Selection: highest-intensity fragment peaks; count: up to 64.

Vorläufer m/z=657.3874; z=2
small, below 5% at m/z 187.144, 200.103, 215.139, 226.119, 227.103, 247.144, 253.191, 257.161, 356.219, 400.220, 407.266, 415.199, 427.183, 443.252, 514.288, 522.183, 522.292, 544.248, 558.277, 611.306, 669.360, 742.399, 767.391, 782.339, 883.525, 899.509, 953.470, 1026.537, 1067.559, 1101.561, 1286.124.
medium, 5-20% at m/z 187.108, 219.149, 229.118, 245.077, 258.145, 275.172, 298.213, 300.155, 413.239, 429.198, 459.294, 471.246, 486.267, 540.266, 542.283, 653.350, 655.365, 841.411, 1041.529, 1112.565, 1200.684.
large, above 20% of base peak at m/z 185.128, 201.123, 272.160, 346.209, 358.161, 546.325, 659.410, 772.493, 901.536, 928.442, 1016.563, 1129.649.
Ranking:
1. LAIDEIISIAQK: 99%
Theoretical neutral mass: 1312.7602 Da
Mass error: +0.0 ppm
Explained intensity: 74%
Bonds covered: 10 of 11
Neutral mass: 1312.760 Da
What each peak is: y2 = 275.17, y3 = 346.21, y4 = 459.29, y5 = 546.33, y6 = 659.41, y7 = 772.49, y8 = 901.54, y9 = 1016.56, y10 = 1129.65, y11 = 1200.68, b2 = 185.13, b3 = 298.21, b4 = 413.24, b5 = 542.28, b6 = 655.37, y2-H2O = 257.16, y2-NH3 = 258.15, y8-H2O = 883.53, a5 = 514.29, int AQ = 200.10, int IS = 201.12, int ID = 229.12, int DE = 245.08, int SIA = 272.16, int AID = 300.16, int EII = 356.22, int IDE = 358.16, int SIAQ = 400.22, int AIDE = 429.20, int EIIS = 443.25, int IDEI = 471.25

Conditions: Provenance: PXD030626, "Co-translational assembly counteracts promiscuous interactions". Material from Saccharomyces cerevisiae was analysed. Sample conditions: material: affinity pull-down eluate. Proteins were digested with trypsin. Tandem mass spectra were obtained on Orbitrap Fusion Lumos. Multiply charged fragments may be listed at their singly charged m/z, since the data were charge-deconvoluted.